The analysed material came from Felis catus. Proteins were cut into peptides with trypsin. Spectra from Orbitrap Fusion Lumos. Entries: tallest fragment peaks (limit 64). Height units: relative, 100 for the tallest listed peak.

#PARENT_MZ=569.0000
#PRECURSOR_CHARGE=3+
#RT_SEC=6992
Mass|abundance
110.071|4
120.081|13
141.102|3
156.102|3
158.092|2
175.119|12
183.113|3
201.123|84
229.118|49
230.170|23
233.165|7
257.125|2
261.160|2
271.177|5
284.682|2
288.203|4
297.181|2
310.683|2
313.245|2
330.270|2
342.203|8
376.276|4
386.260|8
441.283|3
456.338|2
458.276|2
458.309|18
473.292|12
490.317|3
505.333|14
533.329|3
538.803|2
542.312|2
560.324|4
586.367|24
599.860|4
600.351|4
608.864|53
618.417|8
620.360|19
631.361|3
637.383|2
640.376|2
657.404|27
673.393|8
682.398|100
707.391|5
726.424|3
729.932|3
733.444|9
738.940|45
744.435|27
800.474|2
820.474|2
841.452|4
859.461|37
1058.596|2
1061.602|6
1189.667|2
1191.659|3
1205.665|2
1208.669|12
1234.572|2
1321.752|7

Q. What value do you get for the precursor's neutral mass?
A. M = (m/z − 1.00728) × 3 = 1703.978 Da.

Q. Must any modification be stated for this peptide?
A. Yes. Present: a TMT 6/10/11-plex tag on K5.

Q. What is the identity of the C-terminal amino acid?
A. Arginine, written R.

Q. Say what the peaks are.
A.
- 175.119: y1
- 288.203: y2
- 458.309: y4
- 586.367: y5
- 657.404: y6
- 744.435: y7
- 859.461: y8
- 608.864: y9(2+)
- 682.398: y10(2+)
- 738.940: y11(2+)
- 229.118: b2
- 342.203: b3
- 158.092: y1-17
- 271.177: y2-17
- 441.283: y4-17
- 640.376: y6-17
- 726.424: y7-18
- 841.452: y8-18
- 599.860: y9-18(2+)
- 600.351: y9-17(2+)
- 673.393: y10-18(2+)
- 729.932: y11-18(2+)
- 201.123: a2
- 233.165: internal-LF-28
- 257.125: internal-AQG
- 261.160: internal-LF
- 473.292: internal-K[TMT6plex]D
- 505.333: internal-FK[TMT6plex]
- 542.312: internal-K[TMT6plex]DS-18
- 560.324: internal-K[TMT6plex]DS
- 618.417: internal-LFK[TMT6plex]
- 620.360: internal-FK[TMT6plex]D
- 631.361: internal-K[TMT6plex]DSA
- 707.391: internal-FK[TMT6plex]DS
- 733.444: internal-LFK[TMT6plex]D
- 120.081: immonium F
- 230.170: intact tag

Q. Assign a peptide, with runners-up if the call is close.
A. DLLFK[TMT6plex]DSAQGLLR - confident

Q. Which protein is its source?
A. Serotransferrin (TF, A0ABI7XZV6), residues 316 to 328.

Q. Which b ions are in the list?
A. b2 and b3.

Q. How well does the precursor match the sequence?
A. That is an error of +0.5 ppm, since the calculated m/z is 568.9997.